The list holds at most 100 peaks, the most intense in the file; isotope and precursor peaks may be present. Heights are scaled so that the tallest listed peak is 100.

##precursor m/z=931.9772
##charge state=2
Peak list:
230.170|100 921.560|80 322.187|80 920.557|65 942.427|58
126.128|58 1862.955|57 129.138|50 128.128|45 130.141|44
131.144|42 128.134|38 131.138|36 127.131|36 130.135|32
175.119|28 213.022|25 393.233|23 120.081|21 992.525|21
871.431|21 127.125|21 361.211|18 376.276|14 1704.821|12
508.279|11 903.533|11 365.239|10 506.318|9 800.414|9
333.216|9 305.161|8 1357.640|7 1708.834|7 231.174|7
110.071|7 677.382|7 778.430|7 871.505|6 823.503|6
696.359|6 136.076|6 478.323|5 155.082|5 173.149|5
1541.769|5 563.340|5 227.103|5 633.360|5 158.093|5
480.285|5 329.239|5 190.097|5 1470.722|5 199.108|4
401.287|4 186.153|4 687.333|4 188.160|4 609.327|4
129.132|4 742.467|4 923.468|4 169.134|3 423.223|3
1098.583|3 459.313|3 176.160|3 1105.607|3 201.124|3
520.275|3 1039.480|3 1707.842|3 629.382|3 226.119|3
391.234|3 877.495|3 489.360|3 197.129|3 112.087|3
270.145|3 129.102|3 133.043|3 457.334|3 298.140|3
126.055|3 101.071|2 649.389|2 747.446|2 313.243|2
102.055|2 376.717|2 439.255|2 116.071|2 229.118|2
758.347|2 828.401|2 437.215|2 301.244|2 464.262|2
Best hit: (+229.16)-YLGNTVDLSSFDFR
Probability correct: 0.99
Precursor mass error: -0.8 ppm | Share of listed intensity explained: 64% | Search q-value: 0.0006 | Source protein: Methyl-CpG-binding domain protein 2 (MBD2, Q9UBB5) | Neutral mass: 1861.940 Da
Interpreted peaks:
112.09 → immonium R-NH3
120.08 → immonium F
126.13 → reporter ion
127.13 → reporter ion
127.13 → reporter ion
128.13 → reporter ion
128.13 → reporter ion
129.13 → reporter ion
129.14 → reporter ion
130.14 → reporter ion
130.14 → reporter ion
131.14 → reporter ion
131.14 → reporter ion
136.08 → immonium Y
158.09 → y(1)-NH3
175.12 → y(1)
230.17 → intact tag
231.17 → intact tag isotope
305.16 → y(2)-NH3
322.19 → y(2)
365.24 → a(1)
393.23 → b(1)
437.22 → y(3)
478.32 → a(2)
506.32 → b(2)
563.34 → b(3)
649.39 → a(4)
677.38 → b(4)
758.35 → y(6)
778.43 → b(5)
871.43 → y(7)
877.50 → b(6)
923.47 → precursor-NH3++
992.53 → b(7)
1105.61 → b(8)
1357.64 → y(12)
1470.72 → y(13)
1541.77 → b(12)
1862.96 → precursor

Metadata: Species of origin: Homo sapiens. Recorded for this sample: material: esophageal biopsy; multiplexed: Barrett's esophagus, paired adjacent normal and non-Barrett's control biopsies. Enzyme used for proteolysis: trypsin. Acquisition instrument: Q Exactive HF-X. Peaks come from MaxQuant's processed lists, in which most multiply charged fragments are given as 1+.